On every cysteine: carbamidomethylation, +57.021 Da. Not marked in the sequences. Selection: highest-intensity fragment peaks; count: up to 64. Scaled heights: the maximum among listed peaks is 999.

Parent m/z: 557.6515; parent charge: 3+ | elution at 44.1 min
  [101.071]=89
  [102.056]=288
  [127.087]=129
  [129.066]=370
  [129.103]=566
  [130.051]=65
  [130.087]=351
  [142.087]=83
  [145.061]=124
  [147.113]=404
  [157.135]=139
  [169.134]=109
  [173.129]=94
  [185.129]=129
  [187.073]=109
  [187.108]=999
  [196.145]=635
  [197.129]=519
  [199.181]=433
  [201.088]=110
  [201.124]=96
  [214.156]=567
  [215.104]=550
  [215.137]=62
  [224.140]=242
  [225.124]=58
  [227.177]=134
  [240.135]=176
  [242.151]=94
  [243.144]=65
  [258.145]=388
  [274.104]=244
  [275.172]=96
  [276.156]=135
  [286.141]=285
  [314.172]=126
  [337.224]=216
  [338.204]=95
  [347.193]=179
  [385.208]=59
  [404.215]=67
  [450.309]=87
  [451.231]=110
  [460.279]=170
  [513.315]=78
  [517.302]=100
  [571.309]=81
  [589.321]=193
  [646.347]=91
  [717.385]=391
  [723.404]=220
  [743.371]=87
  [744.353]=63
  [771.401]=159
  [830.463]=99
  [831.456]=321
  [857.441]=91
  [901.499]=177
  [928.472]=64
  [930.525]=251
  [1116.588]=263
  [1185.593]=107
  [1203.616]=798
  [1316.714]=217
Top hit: QILLSGEVNKELAEK
P(correct): 90%
Also possible: QIILSGEVNKELAEK - 10%
Mass alone cannot separate the I and L versions.
Precursor mass error: +4.6 ppm | Share of listed intensity explained: 48% | Cleavages seen: 11 of 14 | Measured neutral mass: 1669.933 Da
Assignments (first sequence): 101.071: a1; 102.056: immonium E; 129.103: y1-H2O; 130.087: y1-NH3; 147.113: y1; 214.156: a2; 224.140: b2-H2O; 225.124: b2-NH3; 242.151: b2; 258.145: y2-H2O; 274.104: int SGE; 276.156: y2; 314.172: int ELA; 337.224: b3-H2O; 338.204: b3-NH3; 347.193: y3; 450.309: b4-H2O; 460.279: y4; 571.309: y5-H2O; 589.321: y5; 723.404: b7-H2O; 831.456: y7; 930.525: y8; 1116.588: y10; 1203.616: y11; 1316.714: y12
Apparently also in the isolation window: DVALAEIEQK (2+, m/z 558.30): 215.104: b2; 275.172: y2; 286.141: b3; 404.215: y3; 517.302: y4; 830.463: y7; 901.499: y8

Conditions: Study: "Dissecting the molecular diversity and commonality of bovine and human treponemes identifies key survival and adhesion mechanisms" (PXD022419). Sample conditions: material: cell pellet. Protease used: trypsin. The mass spectrometer was Q Exactive.